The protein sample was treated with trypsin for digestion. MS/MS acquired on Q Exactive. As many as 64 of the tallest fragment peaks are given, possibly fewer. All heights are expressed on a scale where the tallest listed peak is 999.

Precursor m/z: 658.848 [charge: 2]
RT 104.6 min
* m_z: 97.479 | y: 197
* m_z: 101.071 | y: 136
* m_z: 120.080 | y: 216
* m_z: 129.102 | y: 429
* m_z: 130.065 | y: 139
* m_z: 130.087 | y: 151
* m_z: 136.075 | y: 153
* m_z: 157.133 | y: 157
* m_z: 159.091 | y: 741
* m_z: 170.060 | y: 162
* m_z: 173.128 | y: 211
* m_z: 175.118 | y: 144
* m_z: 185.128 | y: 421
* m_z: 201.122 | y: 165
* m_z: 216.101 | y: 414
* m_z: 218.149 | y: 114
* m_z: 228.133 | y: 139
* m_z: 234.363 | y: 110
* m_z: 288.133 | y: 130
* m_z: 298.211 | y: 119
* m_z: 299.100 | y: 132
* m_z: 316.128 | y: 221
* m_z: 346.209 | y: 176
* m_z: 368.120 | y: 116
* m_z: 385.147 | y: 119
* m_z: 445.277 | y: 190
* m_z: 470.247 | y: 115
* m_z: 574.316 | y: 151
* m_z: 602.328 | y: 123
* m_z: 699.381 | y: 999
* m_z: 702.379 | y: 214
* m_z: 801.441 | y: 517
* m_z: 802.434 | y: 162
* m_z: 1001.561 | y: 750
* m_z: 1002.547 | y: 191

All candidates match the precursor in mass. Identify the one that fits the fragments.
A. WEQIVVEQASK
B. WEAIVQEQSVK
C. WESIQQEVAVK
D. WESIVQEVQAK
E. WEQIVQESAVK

The peptide is WESIVQEVQAK (D). b and y ions with a match: 2 for A, 2 for B, 3 for C, 8 for D and 2 for E.

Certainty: 0.99
Peak identities: 101.071 (immonium Q), 129.102 (y1-H2O), 130.087 (y1-NH3), 159.091 (immonium W), 201.122 (y2-NH3), 218.149 (y2), 228.133 (internal VQ), 288.133 (a2), 316.128 (b2), 346.209 (y3), 385.147 (b3-H2O), 445.277 (y4), 574.316 (y5), 702.379 (y6), 801.441 (y7), 1001.561 (y9)